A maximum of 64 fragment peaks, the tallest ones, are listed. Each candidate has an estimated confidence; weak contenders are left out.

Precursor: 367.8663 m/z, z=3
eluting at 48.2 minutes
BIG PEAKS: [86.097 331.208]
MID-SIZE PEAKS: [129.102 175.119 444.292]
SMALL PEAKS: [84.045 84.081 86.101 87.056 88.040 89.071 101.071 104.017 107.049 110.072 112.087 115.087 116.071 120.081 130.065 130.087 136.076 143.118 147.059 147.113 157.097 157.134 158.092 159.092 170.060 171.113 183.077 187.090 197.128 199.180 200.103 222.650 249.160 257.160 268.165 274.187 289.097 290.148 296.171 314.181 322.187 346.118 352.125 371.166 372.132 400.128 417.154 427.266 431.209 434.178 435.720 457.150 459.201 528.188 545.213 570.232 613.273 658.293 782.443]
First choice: AQC[Propionamide]GGGLLGVR (0.99)
PTMs: propionamide on C3
Chemical formula: C45H80N16O14S
Calculated mass: 1100.5761 Da
Precursor error: +0.9 ppm
Explained intensity: 72%
Cleavages seen: 6 of 10
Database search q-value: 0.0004
Taxon: Homo sapiens
Measured neutral mass: 1100.577 Da
Stretches of unproven order: A1-Q2, C3-G6
Ions assigned: 84.05 is immonium Q-NH3, 86.10 is immonium L/I, 101.07 is immonium Q, 112.09 is immonium R-NH3, 129.10 is int. GV-CO, 143.12 is int. GL-CO, 157.10 is int. GV, 158.09 is y1-NH3, 171.11 is int. GL, 175.12 is y1, 183.08 is b2-NH3, 200.10 is b2, 222.65 is y4²⁺, 257.16 is y2-NH3, 274.19 is y2, 289.10 is int. C[Propionamide]GG, 314.18 is y3-NH3, 331.21 is y3, 346.12 is int. C[Propionamide]GGG, 417.15 is int. QC[Propionamide]GG, 427.27 is y4-NH3, 444.29 is y4, 528.19 is b6-NH3, 545.21 is b6, 658.29 is b7

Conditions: Sample: Homo sapiens. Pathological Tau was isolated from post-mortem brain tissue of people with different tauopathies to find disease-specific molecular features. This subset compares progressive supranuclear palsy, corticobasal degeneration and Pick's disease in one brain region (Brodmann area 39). Brain homogenised, sarkosyl-insoluble fraction isolated, FASP digestion with trypsin, C18 desalting; nanoLC (120 min gradient, C18) on Q Exactive, label-free DDA with HCD. Recorded for this sample: material: brain tissue, Brodmann area 39; extract: sarkosyl-insoluble fraction; clinical group: progressive supranuclear palsy. The sample was digested using trypsin. These are HCD spectra acquired on Q Exactive HF.